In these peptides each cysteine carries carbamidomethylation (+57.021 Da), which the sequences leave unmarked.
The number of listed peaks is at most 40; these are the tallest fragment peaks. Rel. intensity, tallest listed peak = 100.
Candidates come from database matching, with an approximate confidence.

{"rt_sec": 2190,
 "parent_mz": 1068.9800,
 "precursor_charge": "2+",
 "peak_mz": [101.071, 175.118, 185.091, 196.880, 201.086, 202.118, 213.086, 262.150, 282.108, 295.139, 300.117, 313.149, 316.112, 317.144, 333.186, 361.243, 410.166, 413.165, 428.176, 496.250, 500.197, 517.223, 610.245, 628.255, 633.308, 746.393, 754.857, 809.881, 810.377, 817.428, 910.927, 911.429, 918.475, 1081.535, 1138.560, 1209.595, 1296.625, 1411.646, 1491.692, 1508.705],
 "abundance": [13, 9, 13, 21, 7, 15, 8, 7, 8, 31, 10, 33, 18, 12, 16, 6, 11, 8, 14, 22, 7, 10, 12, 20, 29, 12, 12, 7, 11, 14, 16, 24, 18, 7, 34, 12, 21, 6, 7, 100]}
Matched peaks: [(175.118, "y1"), (262.150, "y2"), (333.186, "y3"), (496.250, "y4"), (633.308, "y5"), (746.393, "y6"), (817.428, "y7"), (918.475, "y8"), (1081.535, "y9"), (1138.560, "y10"), (1209.595, "y11"), (1296.625, "y12"), (1411.646, "y13"), (1508.705, "y14"), (754.857, "y14^2"), (910.927, "y17^2"), (201.086, "b2"), (316.112, "b3"), (413.165, "b4"), (500.197, "b5"), (628.255, "b6"), (1491.692, "y14-17"), (809.881, "y15-18^2"), (810.377, "y15-17^2"), (610.245, "b6-18"), (185.091, "int. PS"), (213.086, "int. DP"), (282.108, "int. DPS-18"), (295.139, "int. PSQ-18"), (300.117, "int. DPS"), (313.149, "int. PSQ"), (428.176, "int. DPSQ"), (101.071, "Imm-Q"), (911.429, "y17^2 iso1")]
Ranked matches:
- AEDPSQPDSAGYTALHYASR isolated at M+1 (strong)
Modifications: none
Formula: C91H134N26O34
Backbone bonds with an ion: 18 of 19
Protein match: Ankyrin repeat domain-containing protein 39 (ANKRD39, Q53RE8)
Location: 54-73
Precursor neutral mass: 2135.945 Da (M+1 peak)
Residues whose order the peaks leave open: A1-E2

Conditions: Taxon: Homo sapiens. Recorded for this sample: strain: HEK293; material: cells; extract: total proteome; method: SILAC labelling; fraction: 13. The digest was prepared with trypsin. Which fragmentation method? HCD.